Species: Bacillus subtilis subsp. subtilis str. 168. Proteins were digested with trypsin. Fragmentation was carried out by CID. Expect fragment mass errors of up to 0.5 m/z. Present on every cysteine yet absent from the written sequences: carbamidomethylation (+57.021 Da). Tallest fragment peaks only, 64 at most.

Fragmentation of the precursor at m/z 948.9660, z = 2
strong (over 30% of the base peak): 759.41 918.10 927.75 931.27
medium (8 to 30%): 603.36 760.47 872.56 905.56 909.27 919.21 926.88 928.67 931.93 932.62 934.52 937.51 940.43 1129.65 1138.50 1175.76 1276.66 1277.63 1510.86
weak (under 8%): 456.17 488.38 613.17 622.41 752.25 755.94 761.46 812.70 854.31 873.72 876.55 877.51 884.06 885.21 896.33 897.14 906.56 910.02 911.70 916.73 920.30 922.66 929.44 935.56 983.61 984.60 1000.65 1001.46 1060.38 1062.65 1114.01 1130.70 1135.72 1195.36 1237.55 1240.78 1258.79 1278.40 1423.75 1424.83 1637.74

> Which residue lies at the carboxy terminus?
Lysine, K.

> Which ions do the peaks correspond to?
b5-H2O: 603.36
y12++: 755.94
y6: 759.41
y6 isotope: 760.47
y13++: 812.70
y7: 872.56
y7 isotope: 873.72
y8-NH3: 983.61
y8-NH3 isotope: 984.60
y8: 1000.65
y8 isotope: 1001.46
y9: 1129.65
y9 isotope: 1130.70
b9: 1138.50
y10-H2O: 1258.79
y10: 1276.66
y10 isotope: 1277.63
y11: 1423.75
y12: 1510.86

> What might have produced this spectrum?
{"[+43.0058]-TELSFFEQLPEEEKK": "very likely"}

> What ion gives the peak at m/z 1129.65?
The signal at m/z 1129.65 corresponds to y9, namely the last 9 residues (EQLPEEEKK), charge 1+.